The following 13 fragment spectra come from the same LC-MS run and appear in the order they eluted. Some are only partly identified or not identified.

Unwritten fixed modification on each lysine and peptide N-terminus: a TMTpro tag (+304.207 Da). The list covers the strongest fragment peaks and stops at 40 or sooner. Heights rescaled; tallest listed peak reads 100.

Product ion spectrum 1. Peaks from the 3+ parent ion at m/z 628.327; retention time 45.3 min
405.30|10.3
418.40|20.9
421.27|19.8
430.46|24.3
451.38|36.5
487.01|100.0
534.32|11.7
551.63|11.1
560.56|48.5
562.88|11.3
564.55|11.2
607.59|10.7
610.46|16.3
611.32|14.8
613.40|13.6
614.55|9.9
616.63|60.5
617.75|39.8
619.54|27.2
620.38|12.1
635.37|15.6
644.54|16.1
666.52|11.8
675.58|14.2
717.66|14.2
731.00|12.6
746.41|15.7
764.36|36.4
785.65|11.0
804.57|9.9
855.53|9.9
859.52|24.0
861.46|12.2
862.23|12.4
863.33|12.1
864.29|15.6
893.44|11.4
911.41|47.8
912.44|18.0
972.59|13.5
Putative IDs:
1. LPETNLFETEETR: 99%
Monoisotopic mass: 1881.9645 Da
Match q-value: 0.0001
Neutral mass: 1881.959 Da
Stretches of unproven order: P2-E3, T4-N5, T12-R13
Annotation:
y3 +ETR 405.30
y4 +E 534.32
y5 +T 635.37
y6 +E 764.36
y7 +F 911.41
b1 +L 418.40
b3 +PE 644.54
b5 +TN 859.52
b6 +L 972.59
b6 2+ 487.01
b7 2+ +F 560.56
b9 2+ +ET 675.58
b11 2+ +EE 804.57
b9-H2O 2+ 666.52
b10-H2O 2+ 731.00
y7 13C 912.44

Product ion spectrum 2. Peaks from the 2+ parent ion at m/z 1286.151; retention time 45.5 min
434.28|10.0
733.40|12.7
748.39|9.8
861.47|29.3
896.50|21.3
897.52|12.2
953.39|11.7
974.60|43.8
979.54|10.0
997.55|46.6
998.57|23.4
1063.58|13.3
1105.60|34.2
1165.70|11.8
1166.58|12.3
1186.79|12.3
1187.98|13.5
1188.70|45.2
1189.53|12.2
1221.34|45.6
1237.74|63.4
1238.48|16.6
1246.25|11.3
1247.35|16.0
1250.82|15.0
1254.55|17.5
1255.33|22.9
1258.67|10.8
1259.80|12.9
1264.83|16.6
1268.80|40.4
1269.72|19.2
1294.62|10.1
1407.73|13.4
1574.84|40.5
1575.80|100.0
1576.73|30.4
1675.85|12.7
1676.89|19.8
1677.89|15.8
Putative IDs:
1. EAGGNYTPALTEQEVYAQVAR: 90%
Monoisotopic mass: 2570.2937 Da
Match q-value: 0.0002
Neutral mass: 2570.287 Da
Stretches of unproven order: A2-N5, P8-A9, L10-E12, Q13-R21
Annotation:
y9 1063.58
y14 1574.84
y15 +T 1675.85
b1 +E 434.28
b5 733.40
b6 +Y 896.50
b7 +T 997.55
b9 +PA 1165.70
b7-H2O 979.54
b6 13C 897.52
b7 13C 998.57

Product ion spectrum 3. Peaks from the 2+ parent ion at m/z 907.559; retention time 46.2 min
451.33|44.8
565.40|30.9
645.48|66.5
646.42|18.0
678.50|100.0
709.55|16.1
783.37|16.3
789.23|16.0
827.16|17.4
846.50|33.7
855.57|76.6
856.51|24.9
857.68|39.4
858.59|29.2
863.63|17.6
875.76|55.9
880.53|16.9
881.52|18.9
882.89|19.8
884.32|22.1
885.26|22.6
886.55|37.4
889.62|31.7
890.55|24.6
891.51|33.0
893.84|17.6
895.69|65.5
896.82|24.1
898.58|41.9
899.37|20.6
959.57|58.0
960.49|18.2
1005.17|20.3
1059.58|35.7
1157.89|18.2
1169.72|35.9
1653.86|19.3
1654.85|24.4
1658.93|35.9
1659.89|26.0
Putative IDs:
1. YQIHIPLPPK: 95%
Monoisotopic mass: 1813.1111 Da
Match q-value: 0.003
Neutral mass: 1813.103 Da
Stretches of unproven order: Y1-I3, P6-L7
Annotation:
y1 +K 451.33
y3 +PP 645.48
y5 +PL 855.57
b3 +YQI 709.55
b4 +H 846.50
b5 +I 959.57
b7 +PL 1169.72
precursor-H2O 2+ 898.58
y3 13C 646.42
y5 13C 856.51
b5 13C 960.49

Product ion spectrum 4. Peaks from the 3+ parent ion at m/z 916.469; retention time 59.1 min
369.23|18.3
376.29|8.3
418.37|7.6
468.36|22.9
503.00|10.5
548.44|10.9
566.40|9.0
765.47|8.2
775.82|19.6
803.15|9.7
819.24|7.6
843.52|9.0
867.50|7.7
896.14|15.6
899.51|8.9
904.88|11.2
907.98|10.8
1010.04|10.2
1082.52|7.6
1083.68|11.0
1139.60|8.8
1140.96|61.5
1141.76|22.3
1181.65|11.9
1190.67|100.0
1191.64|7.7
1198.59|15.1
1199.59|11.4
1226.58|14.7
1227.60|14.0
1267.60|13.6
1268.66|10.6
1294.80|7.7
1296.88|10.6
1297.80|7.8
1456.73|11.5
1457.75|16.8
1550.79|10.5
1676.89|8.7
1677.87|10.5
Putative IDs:
1. ESPFSTSASPLLSGSQHFDVPPR: 90%
Monoisotopic mass: 2746.3887 Da
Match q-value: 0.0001
Neutral mass: 2746.385 Da
Stretches of unproven order: E1-F4, S5-A8, P10-L12, S15-Q16, H17-D19, P21-R23
Annotation:
y3 +PPR 369.23
y4 +V 468.36
y7 +HFD 867.50
y9 +SQ 1082.52
y10 +G 1139.60
y11 +S 1226.58
y14 2+ +PLL 775.82
y15 2+ +S 819.24
b4 765.47
b9 1198.59
b19 2+ 1140.96
y5-NH3 566.40
a10 1267.60
b9 13C 1199.59
y11 13C 1227.60

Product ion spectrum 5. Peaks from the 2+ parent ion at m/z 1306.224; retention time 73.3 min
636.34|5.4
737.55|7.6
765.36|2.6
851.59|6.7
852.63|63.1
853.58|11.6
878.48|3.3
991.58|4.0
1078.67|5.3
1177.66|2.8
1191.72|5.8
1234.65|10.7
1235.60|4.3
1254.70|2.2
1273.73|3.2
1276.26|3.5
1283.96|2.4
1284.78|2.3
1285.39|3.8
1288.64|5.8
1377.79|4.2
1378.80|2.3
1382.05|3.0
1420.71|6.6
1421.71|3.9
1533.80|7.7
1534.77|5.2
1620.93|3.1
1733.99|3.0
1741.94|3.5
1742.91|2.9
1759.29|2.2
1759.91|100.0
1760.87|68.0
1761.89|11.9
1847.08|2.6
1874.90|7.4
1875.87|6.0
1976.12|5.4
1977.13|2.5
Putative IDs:
1. KDPELWGSVLLESNPYR: 99%
Monoisotopic mass: 2610.4303 Da
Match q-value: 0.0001
Neutral mass: 2610.433 Da
Stretches of unproven order: P3-E4, S8-V9, S13-R17
Annotation:
y5 636.34
y6 +E 765.36
y7 +L 878.48
y8 +L 991.58
y10 +SV 1177.66
y11 +G 1234.65
y12 +W 1420.71
y13 +L 1533.80
y15 +PE 1759.91
y16 +D 1874.90
b1 +K 737.55
b2 +D 852.63
b4 +PE 1078.67
b5 +L 1191.72
b6 +W 1377.79
b9 +GSV 1620.93
b10 +L 1733.99
b11 +L 1847.08
b12 +E 1976.12
y15-H2O 1741.94
b2 13C 853.58
y11 13C 1235.60
b6 13C 1378.80
y12 13C 1421.71
y13 13C 1534.77
y15 13C 1760.87
y16 13C 1875.87
b12 13C 1977.13

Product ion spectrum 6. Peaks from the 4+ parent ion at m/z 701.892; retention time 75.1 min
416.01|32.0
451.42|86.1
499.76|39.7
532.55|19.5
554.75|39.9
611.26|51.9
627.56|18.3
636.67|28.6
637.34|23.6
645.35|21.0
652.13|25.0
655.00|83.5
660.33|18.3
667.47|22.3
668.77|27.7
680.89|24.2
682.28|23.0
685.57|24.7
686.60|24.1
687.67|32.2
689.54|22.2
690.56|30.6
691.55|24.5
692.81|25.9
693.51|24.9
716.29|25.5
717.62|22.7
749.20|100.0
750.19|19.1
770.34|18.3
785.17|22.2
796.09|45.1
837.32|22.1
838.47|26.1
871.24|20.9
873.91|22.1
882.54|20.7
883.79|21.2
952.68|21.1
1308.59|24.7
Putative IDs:
1. SVLLLAYKPM(ox)EGNFEEIAR: 60%
Neutral mass: 2803.539 Da
Annotation:
y11 1308.59
y11 2+ 655.00
y13 2+ +YK 952.68
b4 717.62
b5 2+ +L 416.01
b6 2+ +A 451.42
b8 2+ +YK 749.20
a4 689.54
b10 2+ or y12 2+ 871.24

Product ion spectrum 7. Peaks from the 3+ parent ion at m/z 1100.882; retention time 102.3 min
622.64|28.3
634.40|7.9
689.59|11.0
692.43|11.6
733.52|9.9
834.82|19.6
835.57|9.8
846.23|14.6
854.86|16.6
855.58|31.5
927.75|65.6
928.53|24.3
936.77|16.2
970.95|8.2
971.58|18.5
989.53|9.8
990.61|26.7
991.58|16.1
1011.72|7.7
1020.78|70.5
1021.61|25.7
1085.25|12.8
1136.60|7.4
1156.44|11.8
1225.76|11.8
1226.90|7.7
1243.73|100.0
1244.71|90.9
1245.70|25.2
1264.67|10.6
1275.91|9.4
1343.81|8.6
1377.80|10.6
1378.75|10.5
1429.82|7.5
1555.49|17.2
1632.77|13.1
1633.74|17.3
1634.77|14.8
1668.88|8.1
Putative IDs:
1. EEEPAEFQIDDTYSVPGVGTVVSGTTLR: 90%
Monoisotopic mass: 3299.6370 Da
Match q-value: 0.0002
Neutral mass: 3299.624 Da
Stretches of unproven order: E1-E3, P4-E6, D10-Y13, S14-V15, P16-V18, G19-V21, S23-R28
Annotation:
y6 634.40
y7 +V 733.52
y10 +GTV 990.61
y13 +PGV 1243.73
y13 2+ 622.64
y15 +SV 1429.82
b3 +EEE 692.43
b6 +PAE 989.53
b7 +F 1136.60
b8 +Q 1264.67
b9 2+ +I 689.59
b13 2+ 936.77
y13-H2O 1225.76
b14-H2O 2+ 970.95
b15-H2O 2+ 1020.78
b21-H2O 2+ 1275.91
b18 2+ or y22 2+ 1156.44
b9 or b23 2+ 1377.80
y10 13C 991.58
y13-H2O 13C 1226.90
y13 13C 1244.71

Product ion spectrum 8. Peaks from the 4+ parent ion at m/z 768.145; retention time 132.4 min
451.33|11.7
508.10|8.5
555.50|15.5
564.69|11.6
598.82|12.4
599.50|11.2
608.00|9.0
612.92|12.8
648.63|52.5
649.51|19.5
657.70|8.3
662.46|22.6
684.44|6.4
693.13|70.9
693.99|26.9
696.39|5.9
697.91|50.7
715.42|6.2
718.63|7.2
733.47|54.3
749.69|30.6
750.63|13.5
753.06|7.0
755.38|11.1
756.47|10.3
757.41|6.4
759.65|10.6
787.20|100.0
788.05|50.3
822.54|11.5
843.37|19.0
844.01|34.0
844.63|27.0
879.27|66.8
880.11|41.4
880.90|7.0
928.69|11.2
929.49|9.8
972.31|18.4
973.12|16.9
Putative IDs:
1. YSNEDTLSVALPYFWEHFDK: 90%
Monoisotopic mass: 3068.5417 Da
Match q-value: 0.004
Neutral mass: 3068.551 Da
Stretches of unproven order: Y1-L7, V9-A10, P12-D19
Annotation:
y1 +K 451.33
y9 2+ 787.20
y10 2+ +L 843.37
y12 2+ +VA 928.69
y13 2+ +S 972.31
y13 3+ 648.63
b10 2+ 693.13
b11 2+ +L 749.69
y3-NH3 696.39
y11 2+ or b13 2+ 879.27

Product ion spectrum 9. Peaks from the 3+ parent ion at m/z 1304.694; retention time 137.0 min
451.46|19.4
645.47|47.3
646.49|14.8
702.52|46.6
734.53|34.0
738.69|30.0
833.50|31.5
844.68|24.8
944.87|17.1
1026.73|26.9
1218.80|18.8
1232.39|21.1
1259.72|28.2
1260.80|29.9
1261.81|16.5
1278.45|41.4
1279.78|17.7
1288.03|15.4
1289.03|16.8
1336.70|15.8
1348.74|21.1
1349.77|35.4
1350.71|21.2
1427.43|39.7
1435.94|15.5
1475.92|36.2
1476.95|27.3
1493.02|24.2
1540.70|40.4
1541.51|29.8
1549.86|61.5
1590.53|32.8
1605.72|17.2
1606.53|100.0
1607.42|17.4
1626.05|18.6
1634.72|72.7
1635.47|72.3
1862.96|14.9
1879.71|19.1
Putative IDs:
1. EGQDVPLKPDAEYPEWLFEMNLGPPK: 90%
Monoisotopic mass: 3911.0637 Da
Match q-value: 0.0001
Neutral mass: 3911.060 Da
Stretches of unproven order: E1-D4, P6-K8, P9-D10, A11-E12, Y13-W16, F18-L22
Annotation:
y1 +K 451.46
y3 +PP 645.47
y4 +G 702.52
y9 1336.70
y21 2+ 1540.70
b4 734.53
b5 +V 833.50
b8 +PLK 1475.92
b8 2+ 738.69
b10 2+ +PD 844.68
b12 2+ +AE 944.87
b16 2+ 1232.39
b17 2+ +L 1289.03
b22 2+ 1605.72
b23 2+ +G 1634.72
b17-H2O 2+ 1279.78
y3 13C 646.49
b8 13C 1476.95

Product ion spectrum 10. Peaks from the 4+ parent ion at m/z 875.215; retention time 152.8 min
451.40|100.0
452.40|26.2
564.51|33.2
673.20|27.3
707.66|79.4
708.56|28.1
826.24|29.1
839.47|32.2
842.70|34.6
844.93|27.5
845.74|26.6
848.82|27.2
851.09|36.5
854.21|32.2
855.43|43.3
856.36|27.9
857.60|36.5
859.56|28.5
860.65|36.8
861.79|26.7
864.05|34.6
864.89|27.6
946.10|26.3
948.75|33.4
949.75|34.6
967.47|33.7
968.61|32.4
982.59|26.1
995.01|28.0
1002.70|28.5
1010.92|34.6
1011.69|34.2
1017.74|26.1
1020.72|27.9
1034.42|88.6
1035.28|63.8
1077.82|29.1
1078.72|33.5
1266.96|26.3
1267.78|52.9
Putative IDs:
1. FVVEDYDATSPNDFVGQFTLPLSSLK: 90%
Monoisotopic mass: 3496.8263 Da
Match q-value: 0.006
Neutral mass: 3496.831 Da
Stretches of unproven order: F1-T9, P11-V15, G16-L20, P21-S24
Annotation:
y1 +K 451.40
y2 +L 564.51
y6 948.75
y16 2+ 1034.42
y17 2+ +S 1077.82
b9 2+ 673.20
b15 2+ 1002.70
b20-H2O 2+ 1266.96

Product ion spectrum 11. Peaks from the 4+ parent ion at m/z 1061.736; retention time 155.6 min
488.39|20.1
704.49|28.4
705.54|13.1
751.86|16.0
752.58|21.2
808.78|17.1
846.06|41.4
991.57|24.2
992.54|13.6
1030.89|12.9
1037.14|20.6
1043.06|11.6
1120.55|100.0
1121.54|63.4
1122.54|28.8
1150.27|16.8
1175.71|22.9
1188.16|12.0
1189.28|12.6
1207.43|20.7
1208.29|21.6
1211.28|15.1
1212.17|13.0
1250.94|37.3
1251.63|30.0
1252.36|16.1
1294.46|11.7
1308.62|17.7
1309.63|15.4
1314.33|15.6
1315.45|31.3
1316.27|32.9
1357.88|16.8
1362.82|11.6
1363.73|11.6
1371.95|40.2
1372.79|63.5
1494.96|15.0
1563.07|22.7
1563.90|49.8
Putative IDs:
1. DNGPDGMEPEGVIESNWNEIVDSFDDM(ox)NLSESLLR: 90%
Monoisotopic mass: 4242.9170 Da
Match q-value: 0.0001
Neutral mass: 4242.915 Da
Stretches of unproven order: D1-E8, P9-V12, W17-E19, I20-V21, D22-F24, D25-L29, S30-E31, S32-R35
Annotation:
y4 488.39
y6 +SE 704.49
y11 1308.62
y19 2+ 1150.27
y20 2+ +N 1207.43
y21 2+ +S 1250.94
y22 2+ +E 1315.45
y23 2+ +I 1371.95
y27 2+ 1563.07
b8 1120.55
b12 2+ 751.86
b19 2+ 1188.16
b21 2+ +IV 1294.46
y10-H2O 1175.71
y23-H2O 2+ 1362.82
y6 13C 705.54
b8 13C 1121.54
y11 13C 1309.63

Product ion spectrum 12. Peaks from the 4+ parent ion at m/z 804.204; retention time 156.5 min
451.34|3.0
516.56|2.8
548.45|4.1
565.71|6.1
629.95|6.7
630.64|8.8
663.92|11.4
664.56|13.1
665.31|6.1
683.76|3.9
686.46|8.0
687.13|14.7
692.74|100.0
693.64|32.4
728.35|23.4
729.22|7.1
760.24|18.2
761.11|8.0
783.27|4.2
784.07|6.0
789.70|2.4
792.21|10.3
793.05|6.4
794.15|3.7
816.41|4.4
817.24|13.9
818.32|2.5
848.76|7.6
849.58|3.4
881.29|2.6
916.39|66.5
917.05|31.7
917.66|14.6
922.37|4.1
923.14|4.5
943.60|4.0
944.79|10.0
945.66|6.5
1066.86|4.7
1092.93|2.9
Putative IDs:
1. VSEPLLWELFLQAGPVVNTHMPK: 99%
Monoisotopic mass: 3212.7917 Da
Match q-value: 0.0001
Neutral mass: 3212.787 Da
Stretches of unproven order: V1-L6, W7-L9, P15-N18, T19-M21
Annotation:
y1 +K 451.34
y2 +P 548.45
y5 +THM 917.66
y9 2+ 663.92
y10 2+ +G 692.74
y11 2+ +A 728.35
y12 2+ +Q 792.21
y13 2+ +L 848.76
b6 943.60
b9 2+ +WEL 686.46
b10 2+ +F 760.24
b13 2+ +LQA 916.39
b14 2+ +G 944.79

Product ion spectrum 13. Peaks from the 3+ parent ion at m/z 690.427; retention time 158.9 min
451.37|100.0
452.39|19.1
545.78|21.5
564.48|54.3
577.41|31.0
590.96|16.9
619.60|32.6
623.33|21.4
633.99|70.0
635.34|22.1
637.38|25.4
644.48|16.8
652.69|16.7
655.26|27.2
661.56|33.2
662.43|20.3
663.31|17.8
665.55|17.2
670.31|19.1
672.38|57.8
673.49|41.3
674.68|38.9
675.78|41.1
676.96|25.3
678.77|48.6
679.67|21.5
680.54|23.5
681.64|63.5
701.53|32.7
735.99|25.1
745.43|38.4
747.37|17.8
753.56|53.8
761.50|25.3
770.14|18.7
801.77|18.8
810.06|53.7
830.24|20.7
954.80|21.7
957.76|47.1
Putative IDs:
1. TIIEFLSFLHLK: 60%
2. ILNDQNKALK: 5%
Neutral mass: 2068.259 Da
Annotation (first sequence):
y1 +K 451.37
y2 +L 564.48
y3 +H 701.53
y8 2+ 655.26
b4 761.50
b10 2+ 753.56
b11 2+ +L 810.06
b8-H2O 2+ 619.60
y1 13C 452.39

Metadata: This sample is of Homo sapiens origin. Recorded for this sample: strain: HEK293T; material: cultured cells; extract: AHA-labelled newly synthesized proteins, streptavidin enrichment. Proteins were digested with trypsin. Fragmentation was carried out by CID, with Orbitrap Fusion Lumos as the instrument. Fragments were measured at unit resolution, so match them within 0.5 m/z.